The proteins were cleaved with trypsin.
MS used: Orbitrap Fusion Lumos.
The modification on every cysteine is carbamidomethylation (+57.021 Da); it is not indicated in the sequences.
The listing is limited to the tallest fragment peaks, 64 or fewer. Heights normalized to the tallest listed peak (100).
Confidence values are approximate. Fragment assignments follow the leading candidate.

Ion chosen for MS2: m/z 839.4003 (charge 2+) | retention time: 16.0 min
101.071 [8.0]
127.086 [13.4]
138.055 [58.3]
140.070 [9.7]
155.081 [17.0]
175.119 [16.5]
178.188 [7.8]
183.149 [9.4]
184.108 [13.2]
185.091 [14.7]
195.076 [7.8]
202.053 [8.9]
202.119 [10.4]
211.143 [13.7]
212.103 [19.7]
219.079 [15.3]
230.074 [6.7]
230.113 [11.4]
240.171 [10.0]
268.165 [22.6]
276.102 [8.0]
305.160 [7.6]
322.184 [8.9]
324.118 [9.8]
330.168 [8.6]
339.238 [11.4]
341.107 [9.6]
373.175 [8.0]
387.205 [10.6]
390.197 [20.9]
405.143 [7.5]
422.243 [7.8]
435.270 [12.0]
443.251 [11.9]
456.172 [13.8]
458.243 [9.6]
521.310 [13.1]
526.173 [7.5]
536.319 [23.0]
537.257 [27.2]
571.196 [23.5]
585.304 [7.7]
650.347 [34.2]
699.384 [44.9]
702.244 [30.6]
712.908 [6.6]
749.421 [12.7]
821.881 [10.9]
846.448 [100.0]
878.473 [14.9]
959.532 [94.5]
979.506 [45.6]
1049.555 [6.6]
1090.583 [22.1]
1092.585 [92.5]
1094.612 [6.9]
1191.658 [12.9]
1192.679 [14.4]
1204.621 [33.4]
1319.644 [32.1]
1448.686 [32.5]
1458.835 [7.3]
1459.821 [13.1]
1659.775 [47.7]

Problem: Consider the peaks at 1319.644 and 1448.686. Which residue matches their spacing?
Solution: The distance between the peaks is 129.042, which fits the residue mass of glutamate (E), 129.043.

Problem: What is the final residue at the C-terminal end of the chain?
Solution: Arginine (R)

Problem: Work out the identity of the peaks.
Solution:
| m/z | ion |
|---|---|
| 175.119 | y1 |
| 322.184 | y2 |
| 435.270 | y3 |
| 536.319 | y4 |
| 699.384 | y5 |
| 846.448 | y6 |
| 959.532 | y7 |
| 1090.583 | y8 |
| 1204.621 | y9 |
| 1319.644 | y10 |
| 1448.686 | y11 |
| 230.113 | b2 |
| 305.160 | y2-NH3 |
| 212.103 | b2-H2O |
| 456.172 | b4-H2O |
| 571.196 | b5-NH3 |
| 702.244 | b6-NH3 |
| 101.071 | a1 |
| 202.119 | a2 |
| 230.074 | internal DN |

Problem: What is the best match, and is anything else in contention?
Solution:
1. QTEDNMLFYTIFR [0.99]